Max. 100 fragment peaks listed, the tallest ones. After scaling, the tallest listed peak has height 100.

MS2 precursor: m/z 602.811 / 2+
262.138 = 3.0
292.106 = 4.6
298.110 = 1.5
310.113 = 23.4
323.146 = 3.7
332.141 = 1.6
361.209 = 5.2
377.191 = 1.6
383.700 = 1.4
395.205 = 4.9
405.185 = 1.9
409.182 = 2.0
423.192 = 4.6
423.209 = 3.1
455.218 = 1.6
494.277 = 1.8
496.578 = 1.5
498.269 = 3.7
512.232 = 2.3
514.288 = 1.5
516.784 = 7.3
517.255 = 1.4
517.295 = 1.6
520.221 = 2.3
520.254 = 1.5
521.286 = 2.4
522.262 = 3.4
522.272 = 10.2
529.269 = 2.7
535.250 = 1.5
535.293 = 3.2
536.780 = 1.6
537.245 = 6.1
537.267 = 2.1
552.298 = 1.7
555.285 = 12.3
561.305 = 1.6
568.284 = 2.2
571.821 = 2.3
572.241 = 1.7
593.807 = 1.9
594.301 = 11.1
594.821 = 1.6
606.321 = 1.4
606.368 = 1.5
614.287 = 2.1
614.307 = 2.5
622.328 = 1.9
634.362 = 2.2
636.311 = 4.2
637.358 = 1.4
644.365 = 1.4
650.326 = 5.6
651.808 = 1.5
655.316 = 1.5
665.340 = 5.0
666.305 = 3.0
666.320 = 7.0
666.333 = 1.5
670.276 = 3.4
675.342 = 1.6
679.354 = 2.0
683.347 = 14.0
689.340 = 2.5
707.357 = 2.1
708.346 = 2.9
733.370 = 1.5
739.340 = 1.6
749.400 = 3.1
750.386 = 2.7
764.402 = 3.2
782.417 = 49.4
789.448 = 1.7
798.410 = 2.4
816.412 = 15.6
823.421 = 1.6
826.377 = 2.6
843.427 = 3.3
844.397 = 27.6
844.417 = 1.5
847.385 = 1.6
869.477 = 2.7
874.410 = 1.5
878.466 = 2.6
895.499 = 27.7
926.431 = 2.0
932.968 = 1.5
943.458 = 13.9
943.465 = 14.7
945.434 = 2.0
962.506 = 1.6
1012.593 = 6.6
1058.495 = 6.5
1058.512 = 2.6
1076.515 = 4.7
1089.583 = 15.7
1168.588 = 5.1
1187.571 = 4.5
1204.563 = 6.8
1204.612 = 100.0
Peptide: DGHIVQGHVDK (confident, 99%)
Mods: none; Monoisotopic mass: 1203.5996 Da; Bond coverage: 10 of 10; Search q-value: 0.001; Measured neutral mass: 1203.607 Da; Termini: one end was not made by the enzyme; Order not fixed by the main ion series: none
Labelled peaks:
- y2, 262.14
- b3-H2O, 292.11
- b3, 310.11
- internal QGH, 323.15
- y3, 361.21
- a4, 395.21
- b4-H2O, 405.19
- internal GHVD, 409.18
- b4, 423.19
- y4, 498.27
- y9^2+, 516.78
- b5, 522.26
- y10-NH3^2+, 536.78
- y5, 555.29
- p-H2O^2+, 593.81
- p-NH3^2+, 594.30
- a6, 622.33
- b6, 650.33
- y6-H2O, 665.34
- y6-NH3, 666.32
- a7, 679.35
- y6, 683.35
- b7-H2O, 689.34
- b7, 707.36
- y7-H2O, 764.40
- y7, 782.42
- a8, 816.41
- b8, 844.40
- y8-NH3, 878.47
- y8, 895.50
- b9-NH3, 926.43
- b9, 943.47
- b10, 1058.50
- y10, 1089.58
- p, 1204.61

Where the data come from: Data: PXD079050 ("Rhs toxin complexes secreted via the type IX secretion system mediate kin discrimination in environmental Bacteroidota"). The biological source of the sample is Chryseobacterium nematophagum. The protease used was trypsin. Instrument used: timsTOF HT.